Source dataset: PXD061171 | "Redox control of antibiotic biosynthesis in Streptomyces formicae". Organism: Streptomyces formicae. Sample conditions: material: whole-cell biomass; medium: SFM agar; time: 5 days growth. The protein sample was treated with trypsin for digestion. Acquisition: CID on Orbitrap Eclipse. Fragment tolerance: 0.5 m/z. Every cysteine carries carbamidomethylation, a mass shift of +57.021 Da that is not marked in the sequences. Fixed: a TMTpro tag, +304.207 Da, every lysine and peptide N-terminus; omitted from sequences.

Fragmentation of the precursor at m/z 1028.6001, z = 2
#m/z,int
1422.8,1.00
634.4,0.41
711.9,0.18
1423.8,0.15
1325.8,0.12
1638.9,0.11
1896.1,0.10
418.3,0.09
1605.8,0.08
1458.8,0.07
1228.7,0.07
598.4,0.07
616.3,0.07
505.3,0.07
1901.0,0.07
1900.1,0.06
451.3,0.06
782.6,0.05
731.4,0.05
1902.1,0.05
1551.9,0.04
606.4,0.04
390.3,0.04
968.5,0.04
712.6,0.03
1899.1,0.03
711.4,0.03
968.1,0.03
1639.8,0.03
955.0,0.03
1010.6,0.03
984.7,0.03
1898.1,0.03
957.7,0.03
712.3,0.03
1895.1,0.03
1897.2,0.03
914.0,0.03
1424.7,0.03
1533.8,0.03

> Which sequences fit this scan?
1. LSEPPPFTTALFK | 99%

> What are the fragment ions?
y10 at 1422.8, b3 at 634.4, y10++ at 711.9, y10 M+1 at 1423.8, y9 at 1325.8, y12 at 1638.9, b1 at 418.3, b12 at 1605.8, b11 at 1458.8, y8 at 1228.7, y2 at 598.4, b3-H2O at 616.3, b2 at 505.3, y1 at 451.3, y4 at 782.6, b4 at 731.4, y11 at 1551.9, a3 at 606.4, a1 at 390.3, y3 at 711.4, y12 M+1 at 1639.8, y6 at 984.7, y11-H2O at 1533.8

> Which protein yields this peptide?
Siderophore biosynthesis non-ribosomal peptide synthetase modules, Bacillibactin synthetase component F (KY5_0303c, A0A291Q0R2), residues 122 to 134.